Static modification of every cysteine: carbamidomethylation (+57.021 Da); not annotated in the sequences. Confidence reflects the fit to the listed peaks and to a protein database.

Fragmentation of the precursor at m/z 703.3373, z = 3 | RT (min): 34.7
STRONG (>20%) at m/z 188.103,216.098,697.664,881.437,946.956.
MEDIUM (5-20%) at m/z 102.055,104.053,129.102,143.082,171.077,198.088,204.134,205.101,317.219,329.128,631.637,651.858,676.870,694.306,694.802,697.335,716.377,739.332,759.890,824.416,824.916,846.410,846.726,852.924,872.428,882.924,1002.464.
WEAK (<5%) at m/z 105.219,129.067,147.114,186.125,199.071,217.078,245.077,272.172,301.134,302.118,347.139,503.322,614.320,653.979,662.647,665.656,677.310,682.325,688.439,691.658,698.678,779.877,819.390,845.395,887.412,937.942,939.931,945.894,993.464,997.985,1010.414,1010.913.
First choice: NTMGGESEGGGGKEEGKSVIGK
Probability correct: 99%
Intensity explained: 74%
Bonds covered: 12 of 21
Fragment ions:
- 102.055: imm. E
- 104.053: imm. M
- 129.102: y1-H2O
- 147.114: y1
- 186.125: y2-H2O
- 188.103: a2
- 198.088: b2-H2O
- 199.071: b2-NH3
- 204.134: y2
- 216.098: b2
- 317.219: y3
- 329.128: b3-H2O
- 347.139: b3
- 503.322: y5
- 631.637: y20(3+)
- 651.858: y14(2+)
- 688.439: y7
- 697.335: precursor-H2O(3+)
- 697.664: precursor-NH3(3+)
- 716.377: y15(2+)
- 759.890: y16(2+)
- 824.416: y17(2+)
- 824.916: y17(2+)+i
- 852.924: y18(2+)
- 872.428: y19-H2O(2+)
- 881.437: y19(2+)
- 937.942: y20-H2O(2+)
- 946.956: y20(2+)

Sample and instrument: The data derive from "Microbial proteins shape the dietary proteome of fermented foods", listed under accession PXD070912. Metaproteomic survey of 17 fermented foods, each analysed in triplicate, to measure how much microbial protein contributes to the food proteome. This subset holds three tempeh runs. Sample conditions: material: tempeh; extract: SDS lysate, S-Trap tryptic peptides. Cleaved with trypsin. Run on Orbitrap Exploris 480, fragmented with HCD.